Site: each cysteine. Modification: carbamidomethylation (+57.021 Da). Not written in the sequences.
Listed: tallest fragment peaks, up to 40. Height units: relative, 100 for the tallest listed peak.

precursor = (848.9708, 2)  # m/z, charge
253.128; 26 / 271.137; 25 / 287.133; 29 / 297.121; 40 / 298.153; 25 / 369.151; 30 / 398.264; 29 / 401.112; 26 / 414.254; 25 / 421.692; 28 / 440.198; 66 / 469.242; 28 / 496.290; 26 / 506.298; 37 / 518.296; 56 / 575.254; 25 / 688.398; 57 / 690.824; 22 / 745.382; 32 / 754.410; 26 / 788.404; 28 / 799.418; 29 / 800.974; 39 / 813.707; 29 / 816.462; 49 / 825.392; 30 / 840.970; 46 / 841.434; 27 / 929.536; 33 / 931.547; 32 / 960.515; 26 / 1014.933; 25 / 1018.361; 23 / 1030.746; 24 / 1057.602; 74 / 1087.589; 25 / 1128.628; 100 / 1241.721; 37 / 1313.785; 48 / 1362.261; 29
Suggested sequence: QGQAALAQLQAVLTER (highly likely, 90%)
PTMs: none | Molecular formula: C72H125N23O24 | Error: +0.2 ppm | From protein: Tubulin-specific chaperone C (Tbcc, Q8VCN9) | Organism: Mus musculus | Neutral mass: 1695.927 Da | Residues whose order the peaks leave open: Q1-A5, A11-V12, L13-R16
Fragment matches: [(287.133, "y2-NH3"), (297.121, "b3-NH3"), (518.296, "y4"), (688.398, "y6"), (799.418, "y7-NH3"), (816.462, "y7"), (929.536, "y8"), (1057.602, "y9"), (1128.628, "y10"), (1241.721, "y11")]

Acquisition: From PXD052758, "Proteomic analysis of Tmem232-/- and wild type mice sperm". The sample originates from Mus musculus. Recorded for this sample: material: sperm from caudal epididymis; time: 8 weeks old; multiplexed genotypes: Tmem232 knockout and wild type. Protein cleavage by trypsin. Spectrometer: timsTOF Pro. These are deconvoluted peaks, so an ion of higher charge, the precursor included, can appear at its 1+ m/z.